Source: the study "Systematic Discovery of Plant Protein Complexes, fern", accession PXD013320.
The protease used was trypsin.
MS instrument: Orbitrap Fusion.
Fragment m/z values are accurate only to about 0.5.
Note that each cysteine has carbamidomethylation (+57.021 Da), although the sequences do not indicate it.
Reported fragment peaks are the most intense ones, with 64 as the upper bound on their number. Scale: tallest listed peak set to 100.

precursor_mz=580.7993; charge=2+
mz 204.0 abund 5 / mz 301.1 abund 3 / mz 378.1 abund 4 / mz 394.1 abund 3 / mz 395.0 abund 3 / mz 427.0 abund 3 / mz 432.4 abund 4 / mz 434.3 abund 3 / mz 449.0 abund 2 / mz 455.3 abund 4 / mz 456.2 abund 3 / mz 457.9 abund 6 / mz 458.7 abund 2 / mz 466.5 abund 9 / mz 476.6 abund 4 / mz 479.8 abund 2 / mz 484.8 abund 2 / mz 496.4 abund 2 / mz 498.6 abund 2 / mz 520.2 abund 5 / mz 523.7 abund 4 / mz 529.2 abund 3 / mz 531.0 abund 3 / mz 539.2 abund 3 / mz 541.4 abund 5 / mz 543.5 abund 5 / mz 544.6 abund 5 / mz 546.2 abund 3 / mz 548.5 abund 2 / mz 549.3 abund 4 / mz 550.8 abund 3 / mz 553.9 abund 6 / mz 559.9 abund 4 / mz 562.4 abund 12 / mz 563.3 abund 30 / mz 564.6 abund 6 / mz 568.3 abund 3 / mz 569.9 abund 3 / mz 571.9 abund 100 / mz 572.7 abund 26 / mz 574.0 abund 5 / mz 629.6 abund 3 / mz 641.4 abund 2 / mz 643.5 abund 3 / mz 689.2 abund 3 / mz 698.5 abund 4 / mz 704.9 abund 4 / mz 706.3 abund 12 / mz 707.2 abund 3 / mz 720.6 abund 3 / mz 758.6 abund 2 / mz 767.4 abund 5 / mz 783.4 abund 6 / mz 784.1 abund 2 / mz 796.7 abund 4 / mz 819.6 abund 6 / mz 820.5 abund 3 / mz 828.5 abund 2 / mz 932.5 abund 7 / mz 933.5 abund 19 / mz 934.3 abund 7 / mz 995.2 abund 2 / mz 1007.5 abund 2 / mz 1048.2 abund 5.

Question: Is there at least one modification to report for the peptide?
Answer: Modifications to report: none.

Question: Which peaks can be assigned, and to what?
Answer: y2 (204.0) | y4 (378.1) | b4 (455.3) | precursor-H2O++ (571.9) | y7 (706.3) | y7 isotope (707.2) | b7 (783.4) | y8 (819.6) | y8 isotope (820.5) | y9 (933.5)

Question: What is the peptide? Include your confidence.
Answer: {"LNNLQEASSGK": "almost certain"}

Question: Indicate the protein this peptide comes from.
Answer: Acetyltransferase component of pyruvate dehydrogenase complex (KP509_04G008800, A0A8T2UQ22), residues 353 to 363.

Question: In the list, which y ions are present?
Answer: y2, y4, y7, y8 and y9.

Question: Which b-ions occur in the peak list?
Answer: b4 and b7.

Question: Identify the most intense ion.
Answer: m/z 571.9 is assigned as precursor-H2O++, that is, the whole peptide after loss of water.